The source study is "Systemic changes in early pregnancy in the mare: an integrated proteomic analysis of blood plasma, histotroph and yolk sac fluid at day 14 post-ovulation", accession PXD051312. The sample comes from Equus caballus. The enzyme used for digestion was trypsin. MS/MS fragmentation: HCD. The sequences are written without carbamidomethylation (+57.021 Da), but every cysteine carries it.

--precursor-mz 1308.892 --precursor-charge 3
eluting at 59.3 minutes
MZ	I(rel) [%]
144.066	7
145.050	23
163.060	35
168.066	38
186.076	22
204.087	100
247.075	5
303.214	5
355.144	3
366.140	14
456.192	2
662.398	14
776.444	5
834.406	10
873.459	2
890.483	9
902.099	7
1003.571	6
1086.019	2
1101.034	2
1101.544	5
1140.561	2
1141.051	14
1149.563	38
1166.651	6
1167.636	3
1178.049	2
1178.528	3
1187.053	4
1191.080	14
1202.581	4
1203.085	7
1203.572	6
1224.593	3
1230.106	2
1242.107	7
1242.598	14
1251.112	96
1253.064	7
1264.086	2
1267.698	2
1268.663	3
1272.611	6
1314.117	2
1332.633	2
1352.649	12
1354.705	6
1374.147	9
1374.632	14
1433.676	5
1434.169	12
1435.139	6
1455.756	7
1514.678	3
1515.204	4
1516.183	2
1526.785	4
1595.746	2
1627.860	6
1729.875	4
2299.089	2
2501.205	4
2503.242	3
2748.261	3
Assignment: MDPPCTN[+1378.4757]TTATSTYLNNPYVRK via the M+2 peak
Chance of being right: 90%
PTMs: an N-glycan of composition HexNAc2Hex6 on N7
Calculated mass: 3921.6541 Da
Intensity explained: 50%
Measured neutral mass: 3923.654 Da (M+2 peak)
Residues whose order the peaks leave open: M1-D2, P4-T8, P18-V20, R21-K22
Assignments:
ion	m/z
ox HexNAc fragment	144.066
ox HexNAc-2H2O	168.066
ox HexNAc-H2O	186.076
ox HexNAc	204.087
b2	247.075
y2	303.214
int. PPC	355.144
ox HexHexNAc	366.140
int. PPCT	456.192
y5	662.398
y6	776.444
y7-NH3	873.459
y7	890.483
y8	1003.571
y19^2	1101.034
y19^2+i	1101.544
y20-H2O^2	1140.561
y20-NH3^2	1141.051
y20^2	1149.563
y9	1166.651
y10	1267.698
Y0^2	1272.611
y11	1354.705
Y1^2	1374.147
y12	1455.756
y13	1526.785
y14	1627.860